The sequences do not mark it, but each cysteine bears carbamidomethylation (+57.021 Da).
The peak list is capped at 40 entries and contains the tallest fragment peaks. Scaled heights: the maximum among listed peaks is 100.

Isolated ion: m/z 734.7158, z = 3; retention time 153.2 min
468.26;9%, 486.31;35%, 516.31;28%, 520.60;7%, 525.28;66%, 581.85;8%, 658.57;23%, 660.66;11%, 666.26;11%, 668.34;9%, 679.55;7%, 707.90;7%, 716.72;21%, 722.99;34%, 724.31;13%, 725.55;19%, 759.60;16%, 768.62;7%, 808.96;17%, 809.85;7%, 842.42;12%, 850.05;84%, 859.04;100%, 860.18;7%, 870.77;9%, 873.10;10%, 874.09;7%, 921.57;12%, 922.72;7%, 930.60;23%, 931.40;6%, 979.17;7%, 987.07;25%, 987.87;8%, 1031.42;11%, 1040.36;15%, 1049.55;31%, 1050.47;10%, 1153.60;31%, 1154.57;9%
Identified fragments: 666.26 [y5], 722.99 [y6 +G], 1049.55 [y10], 525.28 [y10^2+], 581.85 [y11^2+ +I], 724.31 [y13^2+ +WV], 859.04 [y16^2+ +PGD], 486.31 [b5], 1040.36 [b10], 520.60 [b10^2+], 1153.60 [b11 +I], 842.42 [b17^2+], 870.77 [b18^2+ +G], 921.57 [b19^2+ +T], 516.31 [y10-H2O^2+], 850.05 [y16-H2O^2+], 468.26 [b5-H2O], 1050.47 [y10 13C], 1154.57 [b11 13C]
Putative IDs: {"VSSLVPGDWVIPAGTGFGTWR": "fairly confident, 90%"}
Monoisotopic mass: 2201.1269 Da; Precursor mass error: -0.6 ppm; Explained intensity: 67%; Observed mass: 2201.126 Da; Order taken from the database: V1-V5, P6-D8, W9-V10, P12-T15, W20-R21

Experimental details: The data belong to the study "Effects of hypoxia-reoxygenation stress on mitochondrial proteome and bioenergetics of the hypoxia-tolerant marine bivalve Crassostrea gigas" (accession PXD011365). The sample material stems from Magallana gigas. Conditions of this sample: material: gill mitochondria; extract: phosphoprotein-enriched mitochondrial proteins. The protein sample was treated with trypsin for digestion. The data were collected using CID fragmentation. MS2 resolution: low (0.5 m/z tolerance).